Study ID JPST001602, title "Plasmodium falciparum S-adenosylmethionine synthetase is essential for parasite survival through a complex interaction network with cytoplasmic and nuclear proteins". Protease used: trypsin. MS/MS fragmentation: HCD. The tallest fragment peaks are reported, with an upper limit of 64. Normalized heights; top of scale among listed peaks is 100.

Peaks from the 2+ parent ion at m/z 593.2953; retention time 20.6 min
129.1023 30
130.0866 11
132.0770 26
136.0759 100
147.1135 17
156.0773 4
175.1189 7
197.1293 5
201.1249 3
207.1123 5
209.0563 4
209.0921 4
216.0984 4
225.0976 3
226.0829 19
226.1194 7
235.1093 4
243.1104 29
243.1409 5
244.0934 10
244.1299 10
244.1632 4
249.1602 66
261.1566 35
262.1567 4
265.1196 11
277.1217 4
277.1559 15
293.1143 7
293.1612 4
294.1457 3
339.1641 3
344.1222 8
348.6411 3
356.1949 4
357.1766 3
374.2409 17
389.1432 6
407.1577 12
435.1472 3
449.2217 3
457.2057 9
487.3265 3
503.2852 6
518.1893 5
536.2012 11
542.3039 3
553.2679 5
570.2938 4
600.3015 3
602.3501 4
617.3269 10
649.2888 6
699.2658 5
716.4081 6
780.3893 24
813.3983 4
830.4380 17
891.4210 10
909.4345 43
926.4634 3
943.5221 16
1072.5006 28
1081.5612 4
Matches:
1. IYEYNEINK [secure]
Formula: C54H80N12O18
Theoretical neutral mass: 1184.5714 Da
Matched intensity: 67%
Bonds covered: 8 of 8
Peak assignments: 129.1023 y1-H2O; 130.0866 y1-NH3; 136.0759 Imm-Y; 147.1135 y1; 216.0984 internal-NE-CO; 226.0829 internal-NE-H2O; 243.1409 y4-H2O^2+; 244.0934 internal-NE; 244.1299 y2-NH3; 249.1602 a2; 261.1566 y2; 265.1196 internal-YE-CO; 277.1559 b2; 293.1143 internal-YE; 357.1766 internal-NEI; 374.2409 y3; 407.1577 internal-EYN; 503.2852 y4; 536.2012 internal-EYNE; 600.3015 y5-NH3; 617.3269 y5; 780.3893 y6; 891.4210 y7-H2O; 909.4345 y7; 1072.5006 y8
Further peaks fit a co-eluting peptide: NQINNDLINK, 2+, precursor 593.32. Ions: 243.1104 b2; 356.1949 b3; 487.3265 y4; 602.3501 y5; 830.4380 y7; 943.5221 y8